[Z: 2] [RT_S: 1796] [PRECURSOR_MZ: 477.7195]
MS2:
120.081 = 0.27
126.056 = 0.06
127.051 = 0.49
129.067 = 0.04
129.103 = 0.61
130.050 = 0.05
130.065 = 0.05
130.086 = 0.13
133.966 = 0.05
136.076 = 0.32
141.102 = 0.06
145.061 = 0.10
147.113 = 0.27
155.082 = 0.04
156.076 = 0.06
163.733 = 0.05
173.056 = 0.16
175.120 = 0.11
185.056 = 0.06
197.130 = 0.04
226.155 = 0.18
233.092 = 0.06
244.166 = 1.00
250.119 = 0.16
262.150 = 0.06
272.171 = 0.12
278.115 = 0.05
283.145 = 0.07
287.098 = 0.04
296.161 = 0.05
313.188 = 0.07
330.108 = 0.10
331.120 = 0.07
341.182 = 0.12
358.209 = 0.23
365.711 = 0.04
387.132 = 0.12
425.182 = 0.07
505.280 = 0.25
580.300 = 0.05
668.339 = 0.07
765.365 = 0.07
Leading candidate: GDNYFNPK (prob. 99%)
Chemical formula: C43H59N11O14; Calculated mass: 953.4243 Da; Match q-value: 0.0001; Measured neutral mass: 953.424 Da
Interpreted peaks: 120.081 = immonium F | 129.103 = y1-H2O | 130.086 = y1-NH3 | 136.076 = immonium Y | 145.061 = a2 | 147.113 = y1 | 173.056 = b2 | 226.155 = y2-H2O | 244.166 = y2 | 250.119 = internal-NY-CO | 278.115 = internal-NY | 287.098 = b3 | 341.182 = y3-NH3 | 358.209 = y3 | 425.182 = internal-NYF | 505.280 = y4 | 668.339 = y5 | 765.365 = y6-NH3

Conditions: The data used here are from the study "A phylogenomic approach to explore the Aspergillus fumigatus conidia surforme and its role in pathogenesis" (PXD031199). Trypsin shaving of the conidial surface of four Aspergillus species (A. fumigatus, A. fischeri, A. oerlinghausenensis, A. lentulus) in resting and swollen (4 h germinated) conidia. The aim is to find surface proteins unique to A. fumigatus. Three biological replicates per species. Sample conditions: material: conidial surface peptides (trypsin shaving); medium: potato dextrose agar. Proteins were subjected to digestion with trypsin. Acquisition was done on Q Exactive HF.